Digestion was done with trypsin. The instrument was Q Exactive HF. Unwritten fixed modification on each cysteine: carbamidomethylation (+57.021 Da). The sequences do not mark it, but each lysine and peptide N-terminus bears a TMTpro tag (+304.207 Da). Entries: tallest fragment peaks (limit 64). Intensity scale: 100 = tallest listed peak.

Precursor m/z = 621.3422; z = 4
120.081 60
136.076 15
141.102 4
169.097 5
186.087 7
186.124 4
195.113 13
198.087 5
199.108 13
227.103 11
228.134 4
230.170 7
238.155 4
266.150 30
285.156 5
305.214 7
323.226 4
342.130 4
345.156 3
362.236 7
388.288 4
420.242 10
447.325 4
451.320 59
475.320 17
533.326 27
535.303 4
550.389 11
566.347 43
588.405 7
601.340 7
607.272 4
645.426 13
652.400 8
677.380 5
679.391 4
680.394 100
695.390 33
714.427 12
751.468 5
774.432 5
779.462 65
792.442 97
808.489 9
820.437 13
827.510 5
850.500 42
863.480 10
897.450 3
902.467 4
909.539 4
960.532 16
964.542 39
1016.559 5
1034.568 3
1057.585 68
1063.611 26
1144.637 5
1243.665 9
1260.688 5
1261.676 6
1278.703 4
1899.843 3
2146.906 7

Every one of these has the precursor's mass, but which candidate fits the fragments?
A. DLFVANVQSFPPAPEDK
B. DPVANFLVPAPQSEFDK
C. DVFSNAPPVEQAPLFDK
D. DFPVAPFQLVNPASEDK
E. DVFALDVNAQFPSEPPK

Candidate A: DLFVANVQSFPPAPEDK. How many b and y ions match? 15 for A, 3 for B, 3 for C, 4 for D and 4 for E.

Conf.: 99%
Matched peaks:
b3: 680.394
y4: 792.442
y7: 1057.585
b4: 779.462
imm(F): 120.081
y1: 451.320
y2: 566.347
b5: 850.500
b6: 964.542
y3: 695.390
int PPA: 266.150
b2: 533.326
b7: 1063.611
y6: 960.532
int PE-CO: 199.108
int PP: 195.113
int PE: 227.103
b1: 420.242
y5: 863.480
a3: 652.400
int AN: 186.087
whole tag: 305.214
b9-NH3: 1261.676
int VAN: 285.156
y4-H2O: 774.432
b9-H2O: 1260.688
y3-H2O: 677.380
a4: 751.468
int PA: 169.097
int PED: 342.130
int PA-CO: 141.102
b9: 1278.703
int PPAPED: 607.272
int VQ: 228.134